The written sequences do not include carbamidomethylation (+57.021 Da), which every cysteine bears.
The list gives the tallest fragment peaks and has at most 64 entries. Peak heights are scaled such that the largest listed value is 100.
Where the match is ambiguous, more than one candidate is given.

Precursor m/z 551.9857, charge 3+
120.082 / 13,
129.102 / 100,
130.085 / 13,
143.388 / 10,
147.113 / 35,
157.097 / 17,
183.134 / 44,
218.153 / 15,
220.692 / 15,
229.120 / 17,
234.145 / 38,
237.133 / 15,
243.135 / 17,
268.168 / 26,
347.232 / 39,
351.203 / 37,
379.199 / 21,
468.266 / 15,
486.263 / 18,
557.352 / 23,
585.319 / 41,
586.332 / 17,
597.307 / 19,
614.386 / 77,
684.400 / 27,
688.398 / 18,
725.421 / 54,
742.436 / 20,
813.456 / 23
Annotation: 147.113 y1 +K, 234.145 y2 +S, 347.232 y3 +L, 614.386 y6 +GPI, 742.436 y7 +Q, 486.263 b4, 585.319 b5 +V, 684.400 b6 +V, 129.102 y1-H2O, 130.085 y1-NH3, 725.421 y7-NH3, 229.120 int EV, 243.135 int LE, 268.168 int GPI
Candidates, best first:
1. DKLEVVEVQGPILSK (prob. 0.99)
Molecular formula: C74H128N18O24
Calculated mass: 1652.9349 Da
Precursor mass error: +0.2 ppm
Matched intensity: 63%
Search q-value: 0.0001
Source protein: Aspartate--ammonia ligase (asnA, Q97NQ0)
Location: 25-39
Species: Streptococcus pneumoniae
Order not fixed by the main ion series: D1-E4, E7-V8, G10-I12

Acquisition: Species sampled: Streptococcus pneumoniae TIGR4. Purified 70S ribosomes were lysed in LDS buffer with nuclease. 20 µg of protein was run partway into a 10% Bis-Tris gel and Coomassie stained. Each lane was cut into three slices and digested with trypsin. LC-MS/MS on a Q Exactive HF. Recorded for this sample: strain: TIGR4; material: purified 70S ribosome; extract: in-gel trypsin digest, three gel slices. Proteolytic enzyme: trypsin. Run on Q Exactive HF.